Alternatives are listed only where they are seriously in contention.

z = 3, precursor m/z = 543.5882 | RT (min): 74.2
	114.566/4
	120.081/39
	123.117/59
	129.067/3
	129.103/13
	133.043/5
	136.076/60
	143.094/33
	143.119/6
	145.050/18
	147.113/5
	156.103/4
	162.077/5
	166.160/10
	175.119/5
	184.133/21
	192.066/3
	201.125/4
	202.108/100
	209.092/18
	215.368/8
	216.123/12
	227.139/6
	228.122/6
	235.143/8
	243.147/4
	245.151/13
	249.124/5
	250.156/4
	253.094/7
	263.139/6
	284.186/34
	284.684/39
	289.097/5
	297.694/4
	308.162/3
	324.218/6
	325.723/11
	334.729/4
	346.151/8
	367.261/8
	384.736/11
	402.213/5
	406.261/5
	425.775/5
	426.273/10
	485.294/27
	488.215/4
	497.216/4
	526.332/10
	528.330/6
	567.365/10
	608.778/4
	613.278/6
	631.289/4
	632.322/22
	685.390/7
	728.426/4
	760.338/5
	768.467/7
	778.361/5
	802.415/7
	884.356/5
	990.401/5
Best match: DHPFQDSGLFYRF (favoured, 65%)
Observed mass: 1627.743 Da
Peak identities: imm(Y) at 136.076 | imm(F) at 120.081 | y4 at 632.322 | b2 at 253.094 | b8 at 884.356 | b4 at 497.216

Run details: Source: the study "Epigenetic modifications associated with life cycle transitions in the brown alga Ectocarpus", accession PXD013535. The sample under study is from Ectocarpus siliculosus. Sample conditions: strain: Ec32; material: histones from isolated nuclei; extract: acid-extracted histones, SDS-PAGE gel band, protease digest. The proteins underwent trypsin digestion. How were the spectra acquired? On Q Exactive HF-X, using HCD.